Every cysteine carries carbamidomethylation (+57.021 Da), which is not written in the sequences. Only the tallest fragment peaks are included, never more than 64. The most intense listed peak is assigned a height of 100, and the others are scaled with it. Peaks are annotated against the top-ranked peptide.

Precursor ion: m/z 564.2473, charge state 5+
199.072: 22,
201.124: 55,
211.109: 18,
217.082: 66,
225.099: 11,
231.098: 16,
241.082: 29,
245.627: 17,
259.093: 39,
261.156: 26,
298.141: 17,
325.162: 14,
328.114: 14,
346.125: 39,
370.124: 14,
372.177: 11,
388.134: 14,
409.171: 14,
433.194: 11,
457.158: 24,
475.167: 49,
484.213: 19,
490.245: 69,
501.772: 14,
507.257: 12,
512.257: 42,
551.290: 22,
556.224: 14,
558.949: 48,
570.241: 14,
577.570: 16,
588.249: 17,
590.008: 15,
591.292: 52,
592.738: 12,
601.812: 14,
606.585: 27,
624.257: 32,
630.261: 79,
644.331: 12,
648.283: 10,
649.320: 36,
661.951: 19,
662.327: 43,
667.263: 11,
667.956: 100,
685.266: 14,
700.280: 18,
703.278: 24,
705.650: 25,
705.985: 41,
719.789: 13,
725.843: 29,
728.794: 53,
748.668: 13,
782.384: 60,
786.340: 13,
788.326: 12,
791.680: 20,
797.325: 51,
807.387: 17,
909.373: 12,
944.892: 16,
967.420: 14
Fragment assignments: y3 = 261.16; y6 = 512.26; y7 = 649.32; y7^2+ = 325.16; y16^2+ = 728.79; y17^2+ = 797.33; y18^3+ = 577.57; y19^2+ = 909.37; y19^3+ = 606.59; y20^2+ = 944.89; y20^3+ = 630.26; y21^3+ = 667.96; y22^3+ = 705.65; y23^3+ = 748.67; y24^3+ = 791.68; b6 = 703.28; b23^3+ = 788.33; y16-H2O^2+ = 719.79; b2-H2O = 211.11; b3-H2O = 298.14; b5-H2O = 556.22; a2 = 201.12; SE-H2O internal = 199.07; SE internal = 217.08; SH internal = 225.10; EE-CO internal = 231.10; EE-H2O internal = 241.08; EE internal = 259.09; SEE-H2O internal = 328.11; SEE internal = 346.13; EEE-H2O internal = 370.12; EEI internal = 372.18; EEE internal = 388.13; ASHH internal = 433.19; SEEE internal = 475.17; y22^3+ 13C = 705.99
Call: EVSEEEILASHHSGGTGCCGAHGGHGGK (almost certain)
Molecular formula: C112H173N39O43S2 | Calculated monoisotopic mass: 2816.1991 Da | Precursor error: +0.4 ppm | Intensity explained: 62% | Cleavages seen: 13 of 27 | Species: Helicobacter pylori | Measured neutral mass: 2816.200 Da

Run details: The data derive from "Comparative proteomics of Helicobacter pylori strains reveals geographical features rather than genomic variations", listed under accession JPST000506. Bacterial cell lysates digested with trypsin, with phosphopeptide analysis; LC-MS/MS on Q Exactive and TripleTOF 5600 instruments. Conditions of this sample: organism: Helicobacter pylori. Proteolytic enzyme: trypsin.